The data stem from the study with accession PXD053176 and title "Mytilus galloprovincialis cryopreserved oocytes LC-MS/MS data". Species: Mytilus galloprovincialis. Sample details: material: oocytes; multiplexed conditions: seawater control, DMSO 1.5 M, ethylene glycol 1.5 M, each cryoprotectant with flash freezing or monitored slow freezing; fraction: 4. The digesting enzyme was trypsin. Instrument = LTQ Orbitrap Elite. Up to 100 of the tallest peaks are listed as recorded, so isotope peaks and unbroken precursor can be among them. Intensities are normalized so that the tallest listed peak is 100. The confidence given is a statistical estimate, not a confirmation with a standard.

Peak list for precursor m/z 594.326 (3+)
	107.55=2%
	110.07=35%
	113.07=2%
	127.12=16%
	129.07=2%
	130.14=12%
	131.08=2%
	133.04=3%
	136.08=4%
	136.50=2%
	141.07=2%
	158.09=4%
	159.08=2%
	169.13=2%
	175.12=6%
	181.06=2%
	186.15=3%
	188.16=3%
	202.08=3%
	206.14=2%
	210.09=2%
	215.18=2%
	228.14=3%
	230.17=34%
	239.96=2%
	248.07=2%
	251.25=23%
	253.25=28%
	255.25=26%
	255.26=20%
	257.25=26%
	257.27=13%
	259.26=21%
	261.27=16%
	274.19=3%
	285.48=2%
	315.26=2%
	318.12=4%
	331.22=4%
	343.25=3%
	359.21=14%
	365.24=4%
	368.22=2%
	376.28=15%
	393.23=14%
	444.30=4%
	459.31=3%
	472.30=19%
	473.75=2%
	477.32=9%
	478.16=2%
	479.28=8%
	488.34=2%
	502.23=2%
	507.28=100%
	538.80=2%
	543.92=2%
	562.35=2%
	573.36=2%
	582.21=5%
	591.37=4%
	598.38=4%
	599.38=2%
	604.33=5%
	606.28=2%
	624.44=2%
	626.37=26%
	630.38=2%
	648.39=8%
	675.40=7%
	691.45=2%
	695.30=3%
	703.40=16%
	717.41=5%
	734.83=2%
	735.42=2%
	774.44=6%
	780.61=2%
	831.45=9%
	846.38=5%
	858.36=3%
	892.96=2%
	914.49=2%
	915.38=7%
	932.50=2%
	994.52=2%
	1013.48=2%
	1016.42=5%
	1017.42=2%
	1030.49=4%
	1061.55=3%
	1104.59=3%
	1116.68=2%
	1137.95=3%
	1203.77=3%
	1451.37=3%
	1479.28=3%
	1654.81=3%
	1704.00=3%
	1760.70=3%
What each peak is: 376.28 -> y1, 477.32 -> y2, 591.37 -> y3, 648.39 -> y4, 735.42 -> y5, 393.23 -> b1, 507.28 -> b2, 604.33 -> b3, 703.40 -> b4, 774.44 -> b5, 831.45 -> b6, 932.50 -> b7, 459.31 -> y2-H2O, 573.36 -> y3-H2O, 630.38 -> y4-H2O, 717.41 -> y5-H2O, 359.21 -> y5-H2O^2, 1061.55 -> y9-NH3, 914.49 -> b7-H2O, 365.24 -> a1, 479.28 -> a2, 675.40 -> a4, 228.14 -> int(VAG), 136.08 -> immonium Y, 230.17 -> tag ion, 127.12 -> reporter, 130.14 -> reporter
Top hit: [TMT6plex]-YNPVAGTNSGNTK[TMT6plex]
Confidence: secure, 99%
Alternatives: -
Mods: a TMT 6/10/11-plex tag on the N-terminus and a TMT 6/10/11-plex tag on K13
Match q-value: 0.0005
Protein match: Hemicentin (MGAL_10B047027, A0A8B6FU41)
Taxon: Mytilus galloprovincialis
Neutral mass: 1779.956 Da
Residues the ladder does not order: none